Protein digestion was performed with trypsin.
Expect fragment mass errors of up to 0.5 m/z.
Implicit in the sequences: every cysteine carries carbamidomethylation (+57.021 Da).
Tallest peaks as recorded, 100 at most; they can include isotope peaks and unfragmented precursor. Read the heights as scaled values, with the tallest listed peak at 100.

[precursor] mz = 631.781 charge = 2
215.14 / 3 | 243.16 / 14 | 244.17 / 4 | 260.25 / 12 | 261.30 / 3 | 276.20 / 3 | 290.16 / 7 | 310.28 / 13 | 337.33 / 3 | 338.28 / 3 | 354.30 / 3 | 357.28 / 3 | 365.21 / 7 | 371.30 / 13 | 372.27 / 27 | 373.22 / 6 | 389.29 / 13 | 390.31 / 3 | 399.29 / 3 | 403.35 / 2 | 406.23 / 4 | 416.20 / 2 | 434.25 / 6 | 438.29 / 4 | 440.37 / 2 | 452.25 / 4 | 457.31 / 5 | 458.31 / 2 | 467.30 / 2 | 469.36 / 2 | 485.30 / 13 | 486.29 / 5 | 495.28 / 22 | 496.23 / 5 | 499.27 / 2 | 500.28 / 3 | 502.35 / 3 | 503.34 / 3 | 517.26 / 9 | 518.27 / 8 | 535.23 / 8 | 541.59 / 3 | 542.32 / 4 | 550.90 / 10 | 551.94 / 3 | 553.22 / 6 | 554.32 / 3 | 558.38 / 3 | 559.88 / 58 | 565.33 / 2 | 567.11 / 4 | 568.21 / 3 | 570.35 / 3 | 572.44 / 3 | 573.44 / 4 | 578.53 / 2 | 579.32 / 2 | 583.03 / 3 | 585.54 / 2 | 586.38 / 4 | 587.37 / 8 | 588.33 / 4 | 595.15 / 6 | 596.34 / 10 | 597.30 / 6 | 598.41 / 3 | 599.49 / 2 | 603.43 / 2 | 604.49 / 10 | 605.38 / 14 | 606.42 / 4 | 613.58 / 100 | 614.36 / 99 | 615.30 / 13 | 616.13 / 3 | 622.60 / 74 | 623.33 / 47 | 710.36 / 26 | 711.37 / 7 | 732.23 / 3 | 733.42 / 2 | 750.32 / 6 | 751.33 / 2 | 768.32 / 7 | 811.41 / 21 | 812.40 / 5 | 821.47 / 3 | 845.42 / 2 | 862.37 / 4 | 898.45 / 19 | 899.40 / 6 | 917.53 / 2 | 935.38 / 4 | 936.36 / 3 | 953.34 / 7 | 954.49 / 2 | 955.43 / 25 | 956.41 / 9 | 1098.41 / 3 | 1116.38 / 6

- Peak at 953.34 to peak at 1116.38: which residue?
  Between the peaks lies a gap of 163.04, matching tyrosine (Y), for which the residue mass is 163.06.

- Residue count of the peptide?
  Residues: 12.

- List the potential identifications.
  GSYGSTSQGQYK
ID confidence: highly likely, 90%

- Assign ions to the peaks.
  290.16  b3-H2O
310.28  y2
365.21  b4
434.25  b5-H2O
438.29  y3
452.25  b5
495.28  y4
496.23  y4 13C
535.23  b6-H2O
550.90  y10-H2O^2+
553.22  b6
554.32  b6 13C
559.88  y10^2+
605.38  y5-H2O
606.42  y5-H2O 13C
622.60  precursor-H2O^2+
710.36  y6
711.37  y6 13C
750.32  b8-H2O
768.32  b8
811.41  y7
812.40  y7 13C
898.45  y8
899.40  y8 13C
935.38  b10-H2O
953.34  b10
954.49  b10 13C
955.43  y9
956.41  y9 13C
1098.41  b11-H2O
1116.38  b11